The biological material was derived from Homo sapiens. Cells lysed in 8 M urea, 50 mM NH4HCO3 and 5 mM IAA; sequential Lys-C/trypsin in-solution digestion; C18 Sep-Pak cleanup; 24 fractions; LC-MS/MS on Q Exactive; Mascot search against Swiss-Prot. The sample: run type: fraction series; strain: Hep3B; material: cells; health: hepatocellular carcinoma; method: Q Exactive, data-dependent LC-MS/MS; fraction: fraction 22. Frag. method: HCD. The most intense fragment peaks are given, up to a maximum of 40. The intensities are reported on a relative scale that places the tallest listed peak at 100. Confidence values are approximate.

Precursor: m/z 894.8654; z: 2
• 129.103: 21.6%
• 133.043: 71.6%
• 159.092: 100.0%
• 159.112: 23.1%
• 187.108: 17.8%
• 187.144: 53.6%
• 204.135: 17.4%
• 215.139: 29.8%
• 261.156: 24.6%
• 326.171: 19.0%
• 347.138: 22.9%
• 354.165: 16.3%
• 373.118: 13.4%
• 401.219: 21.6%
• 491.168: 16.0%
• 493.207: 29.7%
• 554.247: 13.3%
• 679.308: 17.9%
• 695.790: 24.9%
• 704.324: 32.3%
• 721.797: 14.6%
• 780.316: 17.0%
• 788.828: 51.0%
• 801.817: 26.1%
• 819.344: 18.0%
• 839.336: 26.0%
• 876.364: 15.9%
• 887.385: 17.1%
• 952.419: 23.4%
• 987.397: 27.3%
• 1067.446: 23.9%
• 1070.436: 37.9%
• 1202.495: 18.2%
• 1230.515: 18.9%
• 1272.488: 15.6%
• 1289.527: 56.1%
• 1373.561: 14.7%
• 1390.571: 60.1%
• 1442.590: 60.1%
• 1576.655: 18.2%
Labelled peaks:
204.14 → y2 +GK
493.21 → y4 +C(+57.02)E
679.31 → y6 +SV
839.34 → y7 +C(+57.02)
952.42 → y8 +L
1067.45 → y9 +D
1230.52 → y10 +Y
1442.59 → y12 +PD
721.80 → y12 2+
801.82 → y13 2+ +C(+57.02)
187.11 → b2 +SV
347.14 → b3 +C(+57.02)
129.10 → y1-H2O
159.11 → a2
373.12 → internal C(+57.02)PD
133.04 → immonium C(cam)
Match: SVC(+57.02)PDYDLC(+57.02)SVC(+57.02)EGK (confidence 99%)
Calculated monoisotopic mass: 1787.7165 Da; Bond coverage: 9 of 14; Precursor neutral mass: 1787.716 Da; Order taken from the database: S1-V2, P4-D5, S10-V11, C12-E13, G14-K15